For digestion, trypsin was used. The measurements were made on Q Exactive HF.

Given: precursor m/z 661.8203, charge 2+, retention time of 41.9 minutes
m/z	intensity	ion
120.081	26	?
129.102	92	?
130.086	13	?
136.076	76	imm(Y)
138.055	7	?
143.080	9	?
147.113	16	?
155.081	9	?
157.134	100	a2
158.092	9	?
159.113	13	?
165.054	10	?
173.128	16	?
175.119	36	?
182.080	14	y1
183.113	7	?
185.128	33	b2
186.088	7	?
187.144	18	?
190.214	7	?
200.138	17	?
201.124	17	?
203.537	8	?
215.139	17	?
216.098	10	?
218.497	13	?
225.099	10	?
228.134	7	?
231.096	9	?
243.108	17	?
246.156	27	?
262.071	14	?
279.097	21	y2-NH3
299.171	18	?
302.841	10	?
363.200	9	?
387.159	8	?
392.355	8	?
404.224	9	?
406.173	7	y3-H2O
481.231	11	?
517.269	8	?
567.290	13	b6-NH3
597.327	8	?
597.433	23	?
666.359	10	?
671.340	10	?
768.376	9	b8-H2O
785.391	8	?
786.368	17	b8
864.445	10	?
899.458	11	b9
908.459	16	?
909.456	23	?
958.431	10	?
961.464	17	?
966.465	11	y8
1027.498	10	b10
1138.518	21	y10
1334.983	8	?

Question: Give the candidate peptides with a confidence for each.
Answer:
#1 AIGDARDSLQNY	99%

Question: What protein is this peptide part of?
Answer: Uncharacterized protein (ALT_2405, A0AAN4PE96, Aspergillus lentulus), residues 36 to 47 (other genes whose proteins hold it: 2).

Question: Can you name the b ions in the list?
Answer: b2, b8, b9 and b10.

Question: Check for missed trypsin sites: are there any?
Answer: No cut occurred after R6, so the count is 1.